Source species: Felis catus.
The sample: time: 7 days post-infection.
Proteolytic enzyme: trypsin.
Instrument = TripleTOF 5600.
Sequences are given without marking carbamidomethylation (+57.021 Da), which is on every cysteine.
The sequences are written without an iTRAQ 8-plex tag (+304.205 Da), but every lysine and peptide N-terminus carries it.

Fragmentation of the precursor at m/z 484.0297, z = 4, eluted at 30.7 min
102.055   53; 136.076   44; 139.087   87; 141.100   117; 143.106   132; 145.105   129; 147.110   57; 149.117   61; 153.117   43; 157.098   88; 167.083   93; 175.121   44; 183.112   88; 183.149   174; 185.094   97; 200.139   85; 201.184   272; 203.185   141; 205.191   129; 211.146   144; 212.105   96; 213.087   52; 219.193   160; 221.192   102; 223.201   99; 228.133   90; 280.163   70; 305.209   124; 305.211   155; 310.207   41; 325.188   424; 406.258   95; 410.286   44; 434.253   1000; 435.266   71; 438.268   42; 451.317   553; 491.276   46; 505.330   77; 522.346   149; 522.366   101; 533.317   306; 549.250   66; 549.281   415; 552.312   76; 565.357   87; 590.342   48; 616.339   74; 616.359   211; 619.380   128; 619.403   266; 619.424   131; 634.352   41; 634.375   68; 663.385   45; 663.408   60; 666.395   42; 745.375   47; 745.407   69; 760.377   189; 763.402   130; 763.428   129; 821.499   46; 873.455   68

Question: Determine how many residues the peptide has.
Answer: Residues: 12.

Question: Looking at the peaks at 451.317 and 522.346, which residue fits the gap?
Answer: gap=71.029; residue=alanine (A); residue mass=71.037

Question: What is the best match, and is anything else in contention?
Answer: EVTEPLNLNPAK
Probability: 99%
Competing matches: none found

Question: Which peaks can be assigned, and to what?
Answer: y1+ +K 451.317; y2+ +A 522.346; y3+ +P 619.403; y3++ 310.207; b1+ +E 434.253; b2+ +V 533.317; b3+ +T 634.375; b4+ +E 763.402; b3-H2O+ 616.359; b4-H2O+ 745.407; a1+ 406.258; a2+ 505.330; internal PLNL 438.268; internal PLNLN 552.312; imm(E) 102.055; intact tag 305.211

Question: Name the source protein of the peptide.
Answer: N-acylneuraminate cytidylyltransferase (CMAS, A0ABI7YXC5), residues 189 to 200.